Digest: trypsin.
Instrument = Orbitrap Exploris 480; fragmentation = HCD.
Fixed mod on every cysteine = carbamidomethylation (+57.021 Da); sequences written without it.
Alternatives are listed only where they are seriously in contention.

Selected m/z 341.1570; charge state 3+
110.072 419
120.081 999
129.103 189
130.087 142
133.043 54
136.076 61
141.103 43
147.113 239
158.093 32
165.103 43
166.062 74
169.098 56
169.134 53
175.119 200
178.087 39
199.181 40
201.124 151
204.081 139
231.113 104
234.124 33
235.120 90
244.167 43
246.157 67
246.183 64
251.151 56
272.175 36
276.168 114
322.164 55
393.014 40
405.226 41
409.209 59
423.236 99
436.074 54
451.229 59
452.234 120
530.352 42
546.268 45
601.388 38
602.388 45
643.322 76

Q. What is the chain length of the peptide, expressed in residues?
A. It has 8 residues.

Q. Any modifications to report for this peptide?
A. No modification to report.

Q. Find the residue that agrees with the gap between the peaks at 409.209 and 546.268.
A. The gap amounts to 137.059; the matching residue is histidine (H) at residue mass 137.059.

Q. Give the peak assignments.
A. 147.113 = y(1)+ +K, 409.209 = y(3)+ +FD, 546.268 = y(4)+ +H, 643.322 = y(5)+ +P, 322.164 = y(5)++, 129.103 = y(1)-H2O+, 130.087 = y(1)-NH3+, 141.103 = internal AP-CO, 169.098 = internal AP, 235.120 = internal PH, 110.072 = imm(H), 120.081 = imm(F), 133.043 = imm(C(cam))

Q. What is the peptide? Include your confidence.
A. FCAPHFDK, 99%